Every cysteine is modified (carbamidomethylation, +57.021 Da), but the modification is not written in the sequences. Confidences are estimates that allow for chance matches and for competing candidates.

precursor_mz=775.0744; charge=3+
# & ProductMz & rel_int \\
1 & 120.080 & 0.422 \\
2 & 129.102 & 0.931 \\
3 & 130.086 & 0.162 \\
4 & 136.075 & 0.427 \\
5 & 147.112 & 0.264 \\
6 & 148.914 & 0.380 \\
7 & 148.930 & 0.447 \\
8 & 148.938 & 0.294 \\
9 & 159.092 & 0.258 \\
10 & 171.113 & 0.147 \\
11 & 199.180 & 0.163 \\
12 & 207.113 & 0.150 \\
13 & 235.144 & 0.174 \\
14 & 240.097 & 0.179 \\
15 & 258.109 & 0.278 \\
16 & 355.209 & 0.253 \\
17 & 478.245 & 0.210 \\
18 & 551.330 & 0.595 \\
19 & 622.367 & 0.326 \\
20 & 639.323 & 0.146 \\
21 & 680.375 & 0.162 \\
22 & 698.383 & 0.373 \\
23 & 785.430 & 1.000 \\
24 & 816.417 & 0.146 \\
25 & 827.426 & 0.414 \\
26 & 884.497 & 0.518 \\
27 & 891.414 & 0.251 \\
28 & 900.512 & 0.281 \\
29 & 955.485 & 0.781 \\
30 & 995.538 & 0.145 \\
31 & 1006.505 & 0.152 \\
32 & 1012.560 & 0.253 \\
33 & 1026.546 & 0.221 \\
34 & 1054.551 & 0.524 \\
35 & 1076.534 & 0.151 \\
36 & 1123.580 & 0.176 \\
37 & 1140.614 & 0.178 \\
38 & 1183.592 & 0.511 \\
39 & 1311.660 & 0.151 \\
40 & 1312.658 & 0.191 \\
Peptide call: EADRLIEQVEQQVYAPVHAK (99%)
Modified residues: none; Elemental formula: C102H163N29O33; Theoretical neutral mass: 2322.1968 Da; Share of listed intensity explained: 70%; Bond coverage: 12 of 19; Neutral mass: 2322.201 Da; Residues the ladder does not order: E1-I6, P16-V17, H18-A19
Identified fragments:
m/z 147.112: y1
m/z 355.209: y3
m/z 551.330: y5
m/z 622.367: y6
m/z 785.430: y7
m/z 884.497: y8
m/z 1012.560: y9
m/z 1140.614: y10
m/z 698.383: b6
m/z 827.426: b7
m/z 955.485: b8
m/z 478.245: b8 2+
m/z 1054.551: b9
m/z 1183.592: b10
m/z 1311.660: b11
m/z 129.102: y1-H2O
m/z 130.086: y1-NH3
m/z 995.538: y9-NH3
m/z 1123.580: y10-NH3
m/z 680.375: b6-H2O
m/z 240.097: internal EQ-H2O
m/z 258.109: internal EQ
m/z 136.075: Y immonium
m/z 1312.658: b11 M+1

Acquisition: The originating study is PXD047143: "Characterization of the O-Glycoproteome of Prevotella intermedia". The sample was sourced from Prevotella intermedia ATCC 25611 = DSM 20706. Recorded for this sample: strain: ATCC 25611. The protease used was trypsin. MS used: Orbitrap Fusion Lumos.